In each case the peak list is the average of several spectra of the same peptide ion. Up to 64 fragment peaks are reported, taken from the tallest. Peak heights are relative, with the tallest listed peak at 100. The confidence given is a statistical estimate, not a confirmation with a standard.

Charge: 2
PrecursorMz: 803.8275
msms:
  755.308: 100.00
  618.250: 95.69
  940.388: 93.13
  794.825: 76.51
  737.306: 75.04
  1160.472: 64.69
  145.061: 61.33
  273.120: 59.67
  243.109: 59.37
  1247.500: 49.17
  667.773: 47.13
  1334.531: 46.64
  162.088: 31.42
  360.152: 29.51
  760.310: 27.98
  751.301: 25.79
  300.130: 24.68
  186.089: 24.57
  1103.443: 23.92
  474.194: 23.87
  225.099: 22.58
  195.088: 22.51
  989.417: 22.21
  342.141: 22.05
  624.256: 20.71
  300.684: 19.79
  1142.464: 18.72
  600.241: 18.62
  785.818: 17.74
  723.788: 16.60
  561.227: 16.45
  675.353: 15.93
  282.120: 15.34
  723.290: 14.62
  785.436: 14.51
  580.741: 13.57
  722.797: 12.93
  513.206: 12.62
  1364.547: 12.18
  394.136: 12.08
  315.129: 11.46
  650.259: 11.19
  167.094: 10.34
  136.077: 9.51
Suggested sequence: SGQSSGYGQHGSSSGHS
Assignment confidence: confident, 99%
Chemical formula: C62H91N23O28
Intensity explained: 90%
Backbone bonds with an ion: 14 of 16
Organism: Homo sapiens
Labelled peaks: imm Y (136.077), b2 (145.061), int. HG-CO (167.094), int. GQ (186.089), int. HG (195.088), y2-H2O (225.099), y2 (243.109), b3 (273.120), y3-H2O (282.120), y3 (300.130), b4-H2O (342.141), b4 (360.152), y5 (474.194), y6 (561.227), y12²⁺ (580.741), y7-H2O (600.241), y7 (618.250), y13²⁺ (624.256), y14²⁺ (667.773), y15-H2O²⁺ (722.797), y15-NH3²⁺ (723.290), y15-NH3²⁺ isotope (723.788), y8-H2O (737.306), b16²⁺ (751.301), y8 (755.308), y16²⁺ (760.310), precursor-H2O²⁺ (794.825), y10 (940.388), b10 (989.417), y11 (1103.443), y12-H2O (1142.464), y12 (1160.472), y13 (1247.500), y14 (1334.531), b15 (1364.547)

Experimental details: The sample material stems from Homo sapiens. Fragmentation technique: HCD.